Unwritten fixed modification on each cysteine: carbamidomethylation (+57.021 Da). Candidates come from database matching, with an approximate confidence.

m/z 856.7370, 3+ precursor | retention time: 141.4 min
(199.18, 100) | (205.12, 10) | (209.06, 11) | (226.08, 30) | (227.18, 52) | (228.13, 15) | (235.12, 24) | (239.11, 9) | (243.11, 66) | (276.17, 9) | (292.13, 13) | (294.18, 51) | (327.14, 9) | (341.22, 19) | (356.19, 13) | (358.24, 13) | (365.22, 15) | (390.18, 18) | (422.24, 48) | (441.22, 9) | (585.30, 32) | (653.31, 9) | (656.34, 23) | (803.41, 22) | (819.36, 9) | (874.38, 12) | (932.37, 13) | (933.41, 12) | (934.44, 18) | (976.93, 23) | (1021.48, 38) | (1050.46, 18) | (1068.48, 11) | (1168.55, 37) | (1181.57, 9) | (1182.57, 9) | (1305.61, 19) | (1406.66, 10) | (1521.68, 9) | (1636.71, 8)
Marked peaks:
y2 294.18
y3 365.22
y4 422.24
y5 585.30
y6 656.34
y7 803.41
y8 934.44
y9 1021.48
y10 1168.55
y11 1305.61
y11²⁺ 653.31
y12 1406.66
y13 1521.68
y14 1636.71
y16²⁺ 933.41
y17²⁺ 976.93
y18²⁺ 1050.46
b2 227.18
b3 341.22
y2-H2O 276.17
a2 199.18
LN internal 228.13
TH internal 239.11
NQ internal 243.11
AYG internal 292.13
LNQ internal 356.19
NQF internal 390.18
Putative peptide: LLNQFSTQDDTHFSMFAYGAFK
Match confidence: confident, 99%
Theoretical neutral mass: 2567.1791 Da | Mass error: +3.9 ppm | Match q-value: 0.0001 | From protein: VWFA domain-containing protein (CELE_T19D12.4, O76836)

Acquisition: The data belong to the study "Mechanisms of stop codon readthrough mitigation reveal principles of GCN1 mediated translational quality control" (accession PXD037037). The study covers Caenorhabditis elegans and Homo sapiens. Protein cleavage by trypsin. MS instrument: Q Exactive HF | fragmentation: HCD.